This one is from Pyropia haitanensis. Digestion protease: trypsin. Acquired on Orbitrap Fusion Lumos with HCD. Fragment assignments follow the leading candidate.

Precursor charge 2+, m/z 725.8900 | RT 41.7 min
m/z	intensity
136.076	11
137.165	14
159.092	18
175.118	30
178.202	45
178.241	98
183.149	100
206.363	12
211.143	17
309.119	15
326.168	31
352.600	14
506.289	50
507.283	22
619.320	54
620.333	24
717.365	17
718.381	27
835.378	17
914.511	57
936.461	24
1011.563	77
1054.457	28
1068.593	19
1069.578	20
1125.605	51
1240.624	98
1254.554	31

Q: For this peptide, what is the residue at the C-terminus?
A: The residue is arginine (R).

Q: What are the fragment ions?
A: y1 +R 175.118, y5 619.320, y6 +V 718.381, y8 +PV 914.511, y9 +P 1011.563, y9^2+ 506.289, y10 +G 1068.593, y11 +G 1125.605, y12 +D 1240.624, b2 +PI 211.143, b3 +D 326.168, a2 183.149, p-NH3^2+ 717.365

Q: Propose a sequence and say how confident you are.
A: PIDGGPPVVPEAFR (confidence 99%)

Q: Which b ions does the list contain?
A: b2 and b3.

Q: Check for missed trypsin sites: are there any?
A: No site was missed.